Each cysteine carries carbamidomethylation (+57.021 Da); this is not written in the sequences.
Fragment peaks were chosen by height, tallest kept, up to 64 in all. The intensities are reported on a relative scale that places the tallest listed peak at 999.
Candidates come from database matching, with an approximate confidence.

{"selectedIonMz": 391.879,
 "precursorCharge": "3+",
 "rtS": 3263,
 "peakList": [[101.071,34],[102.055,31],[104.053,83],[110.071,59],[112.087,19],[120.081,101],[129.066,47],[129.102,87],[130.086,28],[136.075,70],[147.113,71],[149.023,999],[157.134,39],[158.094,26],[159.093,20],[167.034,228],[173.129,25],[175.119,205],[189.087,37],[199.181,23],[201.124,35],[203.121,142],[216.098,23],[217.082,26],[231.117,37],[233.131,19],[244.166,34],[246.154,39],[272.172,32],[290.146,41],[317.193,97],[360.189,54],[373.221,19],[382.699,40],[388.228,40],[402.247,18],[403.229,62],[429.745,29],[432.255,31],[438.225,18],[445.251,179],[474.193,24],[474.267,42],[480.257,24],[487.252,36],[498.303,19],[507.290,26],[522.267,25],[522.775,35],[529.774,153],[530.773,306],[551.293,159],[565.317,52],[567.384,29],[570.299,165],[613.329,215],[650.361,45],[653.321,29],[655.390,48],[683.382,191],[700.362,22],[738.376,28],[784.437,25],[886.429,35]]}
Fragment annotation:
- immonium R-NH3, 112.087
- y1-NH3, 158.094
- a2, 173.129
- y1, 175.119
- b2, 201.124
- y2, 290.146
- y3, 403.229
- y7²⁺, 429.745
- y4, 474.267
- y8²⁺, 487.252
- y9²⁺, 530.773
- b6, 700.362
Top candidate: LSDRDLALDR
Reliability: 99%
Also possible: n/a
Mods: none; Calculated monoisotopic mass: 1172.6149 Da; Matched intensity: 17%; Backbone bonds with an ion: 7 of 9; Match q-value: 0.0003; Observed mass: 1172.615 Da; Residues whose order the peaks leave open: R4-L6
Likely co-fragmented peptide: IRVEDIGAAAR, 3+, precursor 390.89. Ions: y2 246.154, y3 317.193, y4 388.228, y5 445.251, b4 498.303, b5 613.329

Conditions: Proteins were proteolysed with trypsin. The measurements used Orbitrap Exploris 480 as the mass spectrometer and HCD for fragmentation.